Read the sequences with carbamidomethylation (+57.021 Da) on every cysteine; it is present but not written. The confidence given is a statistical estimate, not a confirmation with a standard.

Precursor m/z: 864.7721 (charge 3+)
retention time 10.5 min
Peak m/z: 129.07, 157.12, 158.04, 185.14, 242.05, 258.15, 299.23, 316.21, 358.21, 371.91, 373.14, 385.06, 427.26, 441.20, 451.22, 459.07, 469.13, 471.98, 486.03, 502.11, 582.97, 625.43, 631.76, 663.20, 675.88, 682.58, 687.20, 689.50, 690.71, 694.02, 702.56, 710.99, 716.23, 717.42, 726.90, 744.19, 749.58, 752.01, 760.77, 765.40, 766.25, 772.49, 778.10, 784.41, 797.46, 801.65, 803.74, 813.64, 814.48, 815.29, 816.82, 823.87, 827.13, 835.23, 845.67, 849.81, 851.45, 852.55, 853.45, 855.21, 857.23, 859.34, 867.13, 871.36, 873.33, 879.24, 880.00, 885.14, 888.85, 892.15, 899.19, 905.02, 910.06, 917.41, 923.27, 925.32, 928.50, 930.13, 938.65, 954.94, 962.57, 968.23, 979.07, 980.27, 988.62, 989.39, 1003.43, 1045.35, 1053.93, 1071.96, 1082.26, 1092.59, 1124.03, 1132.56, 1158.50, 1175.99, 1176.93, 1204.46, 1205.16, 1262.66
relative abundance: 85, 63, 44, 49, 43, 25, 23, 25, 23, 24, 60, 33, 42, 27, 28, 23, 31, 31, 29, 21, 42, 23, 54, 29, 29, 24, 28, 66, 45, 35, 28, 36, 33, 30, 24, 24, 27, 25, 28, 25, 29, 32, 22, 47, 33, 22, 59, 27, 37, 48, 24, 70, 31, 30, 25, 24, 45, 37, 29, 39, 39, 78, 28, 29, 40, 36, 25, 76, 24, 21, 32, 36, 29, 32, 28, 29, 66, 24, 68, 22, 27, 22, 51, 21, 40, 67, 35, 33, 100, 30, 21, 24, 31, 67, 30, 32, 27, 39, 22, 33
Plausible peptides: {"LAGSGTETTQQQQPAQLHSQKPEK": "99%"}
Mods: none; Precursor error: +0.2 ppm; Explained intensity: 24%; Source protein: Survival of motor neuron-related-splicing factor 30 (Tdrd3, Q9VUH8); Residues: 600-623; Protein's organism: Drosophila melanogaster; Neutral mass: 2591.294 Da; Stretches of unproven order: G5-T6, T9-Q10, P14-H18, S19-K21, P22-K24
Explained peaks: y(18)^2 at 1053.93, y(1)-H2O at 129.07, y(14)^2 at 823.87, y(16)^2 at 938.65, y(17)^2 at 989.39, y(20)^2 at 1132.56, a(2) at 157.12, y(3) at 373.14, b(2) at 185.14, b(3) at 242.05, y(22)^2 at 1204.46, y(6) at 716.23, y(11) at 1262.66, y(21)^2 at 1175.99, y(23)^3 at 827.13, y(2)-H2O at 258.15

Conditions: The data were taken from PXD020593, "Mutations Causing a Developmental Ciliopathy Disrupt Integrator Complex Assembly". The study covers Drosophila melanogaster and Homo sapiens. Experimental condition: strain: S2. Proteins were subjected to digestion with trypsin. The measurements were made on Orbitrap Fusion. Fragment m/z values are accurate only to about 0.5.